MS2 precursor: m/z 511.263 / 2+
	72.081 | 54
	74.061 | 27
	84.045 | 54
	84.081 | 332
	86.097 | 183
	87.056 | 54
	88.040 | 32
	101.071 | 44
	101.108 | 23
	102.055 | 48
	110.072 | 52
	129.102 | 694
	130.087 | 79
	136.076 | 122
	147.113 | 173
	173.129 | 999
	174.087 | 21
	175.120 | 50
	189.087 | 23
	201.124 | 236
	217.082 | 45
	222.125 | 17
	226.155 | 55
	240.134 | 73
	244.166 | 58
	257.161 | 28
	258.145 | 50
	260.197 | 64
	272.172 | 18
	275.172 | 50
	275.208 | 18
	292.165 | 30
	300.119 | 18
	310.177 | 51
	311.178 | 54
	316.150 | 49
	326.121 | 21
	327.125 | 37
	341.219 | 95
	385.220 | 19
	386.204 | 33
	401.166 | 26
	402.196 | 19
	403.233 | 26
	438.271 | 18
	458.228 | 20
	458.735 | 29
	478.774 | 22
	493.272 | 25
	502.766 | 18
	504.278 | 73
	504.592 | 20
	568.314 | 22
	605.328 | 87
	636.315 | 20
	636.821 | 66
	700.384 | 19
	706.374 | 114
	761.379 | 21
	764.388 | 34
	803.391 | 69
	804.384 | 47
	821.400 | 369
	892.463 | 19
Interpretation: SLDTTTQQK
Certainty: 0.99
Close rivals: none in contention
Chemical formula: C41H72N12O18
Theoretical neutral mass: 1020.5088 Da
Explained intensity: 73%
Backbone bonds with an ion: 7 of 8
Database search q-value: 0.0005
From protein: Little elongation complex subunit 2 (ICE2, Q659A1)
Organism: Homo sapiens
Marked peaks: [(74.061, "imm. T"), (84.045, "imm. Q-17"), (84.081, "imm. K-17"), (86.097, "imm. L/I"), (88.040, "imm. D"), (101.071, "imm. Q"), (101.108, "imm. K"), (129.102, "y1-18"), (130.087, "y1-17"), (147.113, "y1"), (173.129, "a2"), (189.087, "DT-28 internal"), (201.124, "b2"), (217.082, "DT internal"), (257.161, "y2-18"), (258.145, "y2-17"), (275.172, "y2"), (316.150, "b3"), (385.220, "y3-18"), (386.204, "y3-17"), (402.196, "y7-18^2"), (403.233, "y3"), (504.278, "y4"), (605.328, "y5"), (706.374, "y6"), (803.391, "y7-18"), (821.400, "y7")]

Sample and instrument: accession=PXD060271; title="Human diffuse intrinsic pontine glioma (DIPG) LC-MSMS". Species: Homo sapiens. Sample details: material: cells; extract: anti-Flag immunoprecipitation. The proteins underwent trypsin digestion. Instrument and fragmentation method: Q Exactive HF, HCD.